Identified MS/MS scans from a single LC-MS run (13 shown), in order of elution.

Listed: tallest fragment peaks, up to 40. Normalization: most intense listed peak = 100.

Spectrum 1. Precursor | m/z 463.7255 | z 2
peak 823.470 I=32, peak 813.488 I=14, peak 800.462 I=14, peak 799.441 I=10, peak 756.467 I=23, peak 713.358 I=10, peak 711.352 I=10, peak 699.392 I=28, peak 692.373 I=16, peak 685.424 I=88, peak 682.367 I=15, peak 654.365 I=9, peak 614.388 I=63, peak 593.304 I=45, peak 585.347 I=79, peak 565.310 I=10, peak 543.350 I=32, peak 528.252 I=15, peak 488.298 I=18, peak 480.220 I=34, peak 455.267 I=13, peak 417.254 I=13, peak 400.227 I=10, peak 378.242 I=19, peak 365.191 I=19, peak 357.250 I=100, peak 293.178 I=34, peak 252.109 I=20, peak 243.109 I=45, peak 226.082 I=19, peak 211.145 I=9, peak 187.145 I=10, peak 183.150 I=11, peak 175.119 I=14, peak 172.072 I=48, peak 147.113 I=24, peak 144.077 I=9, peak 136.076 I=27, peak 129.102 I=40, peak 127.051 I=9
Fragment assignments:
y1	147.11
y3	365.19
y4	528.25
b2	172.07
y1-H2O	129.10
a2	144.08
imm. Y	136.08
Potential peptides:
  GNNIYMSK [90%]
Likely also present: NHIDLVNPANKR/3 at m/z 464.26, with y1 175.12, b2 252.11, y3 417.25, b4 480.22, y4 488.30, y5 585.35, b5 593.30, b6 692.37, y6 699.39

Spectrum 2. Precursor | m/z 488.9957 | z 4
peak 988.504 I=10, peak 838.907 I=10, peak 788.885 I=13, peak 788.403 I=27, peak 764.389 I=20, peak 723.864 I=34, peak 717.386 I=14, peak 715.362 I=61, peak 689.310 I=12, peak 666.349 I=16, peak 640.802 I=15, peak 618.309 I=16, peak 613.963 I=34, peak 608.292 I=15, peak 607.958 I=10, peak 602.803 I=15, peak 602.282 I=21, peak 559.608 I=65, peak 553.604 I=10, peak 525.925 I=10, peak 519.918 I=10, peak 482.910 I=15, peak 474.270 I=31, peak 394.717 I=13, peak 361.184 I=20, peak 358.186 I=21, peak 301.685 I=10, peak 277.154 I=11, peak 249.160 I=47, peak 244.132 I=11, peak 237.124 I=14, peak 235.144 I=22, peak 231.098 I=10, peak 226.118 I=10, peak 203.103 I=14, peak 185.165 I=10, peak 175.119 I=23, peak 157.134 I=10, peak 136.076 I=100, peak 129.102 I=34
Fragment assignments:
y1	175.12
y3	361.18
y4	474.27
y5^2	301.69
y6	717.39
y7^2	394.72
y9	988.50
y12^2	666.35
y13^2	723.86
y13^3	482.91
y14^3	525.93
y15^2	838.91
y15^3	559.61
y16^3	613.96
b2	277.15
a2	249.16
internal TE-CO	203.10
internal TE	231.10
imm. Y	136.08
Potential peptides:
  IYTEDKSQAEADKLADR [99%]

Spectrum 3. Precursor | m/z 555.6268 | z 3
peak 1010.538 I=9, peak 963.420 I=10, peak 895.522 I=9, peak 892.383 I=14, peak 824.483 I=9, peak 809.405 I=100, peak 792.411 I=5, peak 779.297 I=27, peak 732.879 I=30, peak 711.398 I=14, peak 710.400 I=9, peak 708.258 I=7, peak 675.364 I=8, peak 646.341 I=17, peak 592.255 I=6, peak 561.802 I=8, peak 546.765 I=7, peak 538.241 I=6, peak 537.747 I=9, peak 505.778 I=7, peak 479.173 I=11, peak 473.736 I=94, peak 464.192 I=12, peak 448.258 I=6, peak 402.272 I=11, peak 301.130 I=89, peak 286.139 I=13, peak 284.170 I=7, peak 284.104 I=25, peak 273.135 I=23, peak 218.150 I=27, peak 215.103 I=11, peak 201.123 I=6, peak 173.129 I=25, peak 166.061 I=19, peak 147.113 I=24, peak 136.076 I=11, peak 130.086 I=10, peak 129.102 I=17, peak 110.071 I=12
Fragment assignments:
y1	147.11
y9^2	561.80
y11^2	675.36
y12^2	732.88
b2	201.12
y1-H2O	129.10
y1-NH3	130.09
a2	173.13
Potential peptides:
  TVDNLAETDKQFRK [90%]
Likely also present: YHYEDAIAK/2 at m/z 555.27, with y2 218.15, b2 301.13, y4 402.27, b3 464.19, y6 646.34, b6 779.30, y7 809.41, b7 892.38, b8 963.42

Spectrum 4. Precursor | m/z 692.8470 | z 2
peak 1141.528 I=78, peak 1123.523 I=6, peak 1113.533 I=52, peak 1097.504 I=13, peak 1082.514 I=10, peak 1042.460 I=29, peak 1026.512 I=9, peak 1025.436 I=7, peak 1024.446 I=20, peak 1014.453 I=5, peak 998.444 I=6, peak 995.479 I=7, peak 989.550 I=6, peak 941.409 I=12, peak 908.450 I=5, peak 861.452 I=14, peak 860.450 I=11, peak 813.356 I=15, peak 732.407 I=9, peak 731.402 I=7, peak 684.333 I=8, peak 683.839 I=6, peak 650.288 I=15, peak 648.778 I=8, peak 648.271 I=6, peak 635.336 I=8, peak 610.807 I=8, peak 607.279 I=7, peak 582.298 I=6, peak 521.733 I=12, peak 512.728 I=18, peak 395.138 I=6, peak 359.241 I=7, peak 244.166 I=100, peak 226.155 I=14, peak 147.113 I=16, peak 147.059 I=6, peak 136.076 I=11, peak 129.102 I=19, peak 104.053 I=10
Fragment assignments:
y1	147.11
y2	244.17
y10^2	635.34
b5	650.29
b6	813.36
b7	941.41
b8	1042.46
b8^2	521.73
b9	1141.53
y1-H2O	129.10
y2-H2O	226.16
y8-NH3	995.48
b8-H2O	1024.45
b8-NH3	1025.44
b8-H2O^2	512.73
b9-H2O	1123.52
a9	1113.53
p-H2O^2	683.84
p-NH3^2	684.33
imm. Y	136.08
Potential peptides:
  DRTNYYQTVPK [99%]

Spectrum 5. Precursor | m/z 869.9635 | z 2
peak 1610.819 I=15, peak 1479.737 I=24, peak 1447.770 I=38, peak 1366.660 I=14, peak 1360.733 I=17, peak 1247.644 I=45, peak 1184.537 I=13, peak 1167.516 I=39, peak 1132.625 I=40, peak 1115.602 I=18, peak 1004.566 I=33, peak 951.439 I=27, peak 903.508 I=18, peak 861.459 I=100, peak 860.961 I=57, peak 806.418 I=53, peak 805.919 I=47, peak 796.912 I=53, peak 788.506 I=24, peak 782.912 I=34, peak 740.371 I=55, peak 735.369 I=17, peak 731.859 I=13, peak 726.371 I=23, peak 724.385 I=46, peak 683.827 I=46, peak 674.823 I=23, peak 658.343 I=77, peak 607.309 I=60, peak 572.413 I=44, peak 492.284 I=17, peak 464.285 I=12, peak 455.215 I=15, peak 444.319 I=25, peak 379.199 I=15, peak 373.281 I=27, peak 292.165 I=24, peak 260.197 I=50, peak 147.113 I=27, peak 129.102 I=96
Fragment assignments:
y1	147.11
y2	260.20
y3	373.28
y4	444.32
y5	572.41
y8	903.51
y9	1004.57
y10	1132.63
y11	1247.64
y12	1360.73
y13	1447.77
y13^2	724.39
y14	1610.82
y14^2	805.92
b2	292.17
b3	379.20
b4	492.28
b5	607.31
b6	735.37
b8	951.44
b10	1167.52
b12	1366.66
b12^2	683.83
b13	1479.74
b13^2	740.37
b14^2	796.91
y1-H2O	129.10
y10-NH3	1115.60
b12-H2O^2	674.82
b13-NH3^2	731.86
a4	464.29
p-H2O^2	860.96
p-NH3^2	861.46
y14^2 iso1	806.42
Potential peptides:
  KYSLDQTDTDKALLK [99%]

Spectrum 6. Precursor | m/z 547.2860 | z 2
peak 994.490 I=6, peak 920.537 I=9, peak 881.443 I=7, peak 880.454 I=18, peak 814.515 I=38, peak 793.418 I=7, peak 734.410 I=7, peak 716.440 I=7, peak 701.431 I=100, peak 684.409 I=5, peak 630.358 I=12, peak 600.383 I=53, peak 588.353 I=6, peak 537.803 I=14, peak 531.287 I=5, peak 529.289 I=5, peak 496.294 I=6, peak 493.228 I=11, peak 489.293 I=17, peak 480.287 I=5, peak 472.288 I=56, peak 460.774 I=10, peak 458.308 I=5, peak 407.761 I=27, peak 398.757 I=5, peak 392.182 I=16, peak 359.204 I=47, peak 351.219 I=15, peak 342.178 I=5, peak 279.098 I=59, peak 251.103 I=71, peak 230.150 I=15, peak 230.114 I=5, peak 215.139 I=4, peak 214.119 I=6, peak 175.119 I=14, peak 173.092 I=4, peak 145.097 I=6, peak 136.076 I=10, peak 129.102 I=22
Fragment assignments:
y1	175.12
y4	531.29
y5	630.36
y6	793.42
y7	880.45
y8	994.49
b2	214.12
imm. Y	136.08
Potential peptides:
  VNSYVNLER [90%]

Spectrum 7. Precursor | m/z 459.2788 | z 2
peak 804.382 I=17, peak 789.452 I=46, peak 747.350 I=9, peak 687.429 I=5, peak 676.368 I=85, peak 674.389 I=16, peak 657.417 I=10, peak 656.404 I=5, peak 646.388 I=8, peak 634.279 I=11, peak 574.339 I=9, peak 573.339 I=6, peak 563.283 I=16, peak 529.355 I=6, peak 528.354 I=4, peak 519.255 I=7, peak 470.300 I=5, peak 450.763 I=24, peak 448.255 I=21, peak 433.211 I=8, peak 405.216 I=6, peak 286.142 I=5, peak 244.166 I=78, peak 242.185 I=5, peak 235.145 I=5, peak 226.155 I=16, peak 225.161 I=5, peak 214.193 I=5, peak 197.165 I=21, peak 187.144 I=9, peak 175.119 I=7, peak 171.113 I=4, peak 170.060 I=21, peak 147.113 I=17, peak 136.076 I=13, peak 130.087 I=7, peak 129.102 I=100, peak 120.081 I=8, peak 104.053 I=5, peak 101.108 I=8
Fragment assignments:
y1	147.11
y2	244.17
y4	448.26
y5	563.28
y6	676.37
y7	789.45
b2	242.19
b4	470.30
b6	674.39
y1-H2O	129.10
y1-NH3	130.09
y2-H2O	226.16
b2-NH3	225.16
a1	101.11
a2	214.19
p-NH3^2	450.76
internal LDG	286.14
internal LDGF	433.21
imm. F	120.08
Potential peptides:
  KILDGFPK [99%]

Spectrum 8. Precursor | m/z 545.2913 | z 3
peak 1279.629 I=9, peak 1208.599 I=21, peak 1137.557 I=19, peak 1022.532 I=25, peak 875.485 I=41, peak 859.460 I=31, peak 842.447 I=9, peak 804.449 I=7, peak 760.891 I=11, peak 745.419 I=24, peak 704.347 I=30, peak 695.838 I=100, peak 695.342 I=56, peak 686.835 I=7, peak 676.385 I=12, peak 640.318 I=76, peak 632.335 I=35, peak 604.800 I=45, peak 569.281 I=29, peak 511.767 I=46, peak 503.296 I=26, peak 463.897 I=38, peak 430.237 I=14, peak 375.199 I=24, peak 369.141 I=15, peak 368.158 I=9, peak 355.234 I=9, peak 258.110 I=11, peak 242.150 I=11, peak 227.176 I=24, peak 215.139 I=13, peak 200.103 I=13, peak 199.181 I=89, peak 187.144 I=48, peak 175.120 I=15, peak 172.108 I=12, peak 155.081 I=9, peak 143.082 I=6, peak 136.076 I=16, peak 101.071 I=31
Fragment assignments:
y1	175.12
y3	375.20
y4	503.30
y5	632.34
y6	745.42
y7	859.46
y7^2	430.24
y8	1022.53
y8^2	511.77
y9	1137.56
y9^2	569.28
y10	1208.60
y10^2	604.80
y11	1279.63
y11^2	640.32
y12^2	704.35
y13^2	760.89
b2	227.18
b3	355.23
y7-NH3	842.45
y12-H2O^2	695.34
y12-NH3^2	695.84
a2	199.18
internal AA	143.08
internal QA-CO	172.11
internal QA	200.10
internal LQ	242.15
internal AAD	258.11
imm. Q	101.07
imm. Y	136.08
Potential peptides:
  LLQAADYNLEKAER [99%]

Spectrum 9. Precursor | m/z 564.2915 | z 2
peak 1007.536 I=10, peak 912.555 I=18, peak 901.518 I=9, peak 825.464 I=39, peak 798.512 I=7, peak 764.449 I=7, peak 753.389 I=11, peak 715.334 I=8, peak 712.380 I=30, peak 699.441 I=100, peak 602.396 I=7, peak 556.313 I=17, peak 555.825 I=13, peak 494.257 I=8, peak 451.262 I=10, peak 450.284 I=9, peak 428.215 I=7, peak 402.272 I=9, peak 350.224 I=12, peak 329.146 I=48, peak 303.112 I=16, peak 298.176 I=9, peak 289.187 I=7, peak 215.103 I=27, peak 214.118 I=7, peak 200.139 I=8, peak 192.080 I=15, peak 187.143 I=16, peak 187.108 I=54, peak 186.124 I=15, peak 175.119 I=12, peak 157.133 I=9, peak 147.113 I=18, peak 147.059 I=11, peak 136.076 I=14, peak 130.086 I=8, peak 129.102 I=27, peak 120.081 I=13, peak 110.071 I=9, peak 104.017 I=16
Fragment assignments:
y1	175.12
y3	450.28
y5	712.38
y6	825.46
b2	303.11
a1	147.06
imm. F	120.08
Potential peptides:
  C[+71.0371]QIFDFKR [90%]
Likely also present: DVNVPTVIAAK/2 at m/z 563.83, with y1 147.11, b2 215.10, y3 289.19, b3 329.15, y4 402.27, b4 428.22, y7 699.44, y8 798.51, y9 912.56

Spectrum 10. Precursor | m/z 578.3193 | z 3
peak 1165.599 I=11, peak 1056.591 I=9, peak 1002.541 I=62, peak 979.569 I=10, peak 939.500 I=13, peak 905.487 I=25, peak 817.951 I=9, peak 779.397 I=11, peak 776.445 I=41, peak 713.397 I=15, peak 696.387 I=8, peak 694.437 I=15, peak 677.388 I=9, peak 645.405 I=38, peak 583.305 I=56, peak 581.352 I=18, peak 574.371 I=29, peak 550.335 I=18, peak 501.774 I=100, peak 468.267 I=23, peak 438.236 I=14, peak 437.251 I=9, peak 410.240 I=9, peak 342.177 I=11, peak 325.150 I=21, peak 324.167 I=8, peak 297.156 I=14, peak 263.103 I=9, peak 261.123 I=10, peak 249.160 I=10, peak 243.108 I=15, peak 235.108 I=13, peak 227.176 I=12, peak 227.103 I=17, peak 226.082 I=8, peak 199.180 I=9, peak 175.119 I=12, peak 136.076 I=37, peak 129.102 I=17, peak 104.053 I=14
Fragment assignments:
y1	175.12
y5	574.37
y6	645.41
y7	776.45
y8	905.49
y9	1002.54
y9^2	501.77
y10	1165.60
y10^2	583.31
y12^2	696.39
b2	243.11
b3	342.18
b2-NH3	226.08
b3-H2O	324.17
b3-NH3	325.15
b4-H2O	437.25
b4-NH3	438.24
b5-H2O	550.34
b6-H2O	713.40
b8-H2O	939.50
internal LI-CO	199.18
internal PE	227.10
internal LI	227.18
internal YP	261.12
imm. M	104.05
imm. Y	136.08
Potential peptides:
  QNVLIYPEMAGTLKR [99%]

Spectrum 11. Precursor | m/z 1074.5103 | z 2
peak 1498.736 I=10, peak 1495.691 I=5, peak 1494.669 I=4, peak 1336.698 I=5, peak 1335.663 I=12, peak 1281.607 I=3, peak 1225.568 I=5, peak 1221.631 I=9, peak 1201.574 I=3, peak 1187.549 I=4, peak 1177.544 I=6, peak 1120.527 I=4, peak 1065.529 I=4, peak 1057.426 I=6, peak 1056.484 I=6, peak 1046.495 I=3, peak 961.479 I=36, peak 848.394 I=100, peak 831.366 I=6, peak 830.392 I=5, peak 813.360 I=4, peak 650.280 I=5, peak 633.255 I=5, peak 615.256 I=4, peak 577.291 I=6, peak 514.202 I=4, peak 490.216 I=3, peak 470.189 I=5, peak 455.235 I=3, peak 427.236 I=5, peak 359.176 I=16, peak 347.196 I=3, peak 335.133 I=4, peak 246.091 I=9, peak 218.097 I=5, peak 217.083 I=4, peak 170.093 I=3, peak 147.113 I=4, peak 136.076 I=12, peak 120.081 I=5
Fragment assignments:
y1	147.11
y5	577.29
y7	848.39
y8	961.48
y10	1221.63
y11	1335.66
y12	1498.74
b2	217.08
b6	650.28
b10	1187.55
y7-H2O	830.39
y7-NH3	831.37
b5-NH3	470.19
b6-NH3	633.26
b9-NH3	1057.43
internal NGY	335.13
internal PC[+71.0371]NQT	615.26
imm. F	120.08
imm. Y	136.08
Potential peptides:
  TDVNGYYNFILPC[+71.0371]NQTSK [90%]

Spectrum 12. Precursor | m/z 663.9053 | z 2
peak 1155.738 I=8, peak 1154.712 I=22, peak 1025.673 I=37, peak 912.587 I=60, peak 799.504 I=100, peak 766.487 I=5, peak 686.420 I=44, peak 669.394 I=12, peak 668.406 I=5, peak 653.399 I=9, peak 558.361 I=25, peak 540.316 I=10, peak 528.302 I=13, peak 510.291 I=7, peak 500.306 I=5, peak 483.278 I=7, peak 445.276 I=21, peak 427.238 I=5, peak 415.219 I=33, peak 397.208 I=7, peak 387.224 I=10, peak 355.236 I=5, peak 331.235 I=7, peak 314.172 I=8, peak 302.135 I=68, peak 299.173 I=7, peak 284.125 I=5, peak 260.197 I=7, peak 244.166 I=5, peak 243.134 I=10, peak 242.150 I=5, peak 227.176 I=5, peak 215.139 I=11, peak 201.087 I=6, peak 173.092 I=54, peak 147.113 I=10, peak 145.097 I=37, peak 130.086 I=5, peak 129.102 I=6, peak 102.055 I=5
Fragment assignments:
y1	147.11
y2	260.20
y3	331.24
y4	445.28
y5	558.36
y6	686.42
y7	799.50
y8	912.59
y9	1025.67
y10	1154.71
b2	173.09
b3	302.14
b4	415.22
b5	528.30
y1-H2O	129.10
y1-NH3	130.09
y6-NH3	669.39
b3-H2O	284.13
b4-H2O	397.21
b5-H2O	510.29
a2	145.10
a4	387.22
a5	500.31
internal AE	201.09
internal EL-CO	215.14
internal LL	227.18
internal LQ	242.15
internal EL	243.13
internal INA	299.17
internal AEL	314.17
internal LLQ	355.24
imm. E	102.06
Potential peptides:
  TAELLLQINAIK [99%]

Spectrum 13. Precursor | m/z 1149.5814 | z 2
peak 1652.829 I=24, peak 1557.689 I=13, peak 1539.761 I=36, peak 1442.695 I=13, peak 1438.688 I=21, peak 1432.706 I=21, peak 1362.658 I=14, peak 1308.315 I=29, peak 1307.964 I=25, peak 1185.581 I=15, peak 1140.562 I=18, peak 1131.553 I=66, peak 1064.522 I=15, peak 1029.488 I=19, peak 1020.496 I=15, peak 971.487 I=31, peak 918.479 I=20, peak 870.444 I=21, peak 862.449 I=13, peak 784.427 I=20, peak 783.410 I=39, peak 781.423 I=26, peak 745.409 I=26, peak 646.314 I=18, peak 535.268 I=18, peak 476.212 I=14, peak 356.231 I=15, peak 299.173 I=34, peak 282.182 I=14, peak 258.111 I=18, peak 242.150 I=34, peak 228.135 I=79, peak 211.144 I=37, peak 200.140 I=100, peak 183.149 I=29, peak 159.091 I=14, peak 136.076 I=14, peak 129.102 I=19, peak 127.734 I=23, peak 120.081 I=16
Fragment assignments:
y6	781.42
y7	918.48
y11	1438.69
y12	1539.76
y13	1652.83
y14^2	862.45
y18^2	1064.52
b3	242.15
b7	646.31
y1-H2O	129.10
y3-H2O	356.23
y17-NH3^2	1020.50
b13-H2O	1362.66
p-H2O^2	1140.56
imm. F	120.08
imm. Y	136.08
Potential peptides:
  AVAFGEALTDEYLHYMIQVK [90%]

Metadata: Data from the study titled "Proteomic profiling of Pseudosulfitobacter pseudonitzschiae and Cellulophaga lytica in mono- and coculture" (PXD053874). Species in the dataset: Cellulophaga lytica and Pseudosulfitobacter pseudonitzschiae. Conditions of this sample: material: cells from agar colonies; medium: RMAR agar (1.2% agar). For digestion, trypsin was used. MS/MS on Orbitrap Exploris 480, fragmentation by HCD.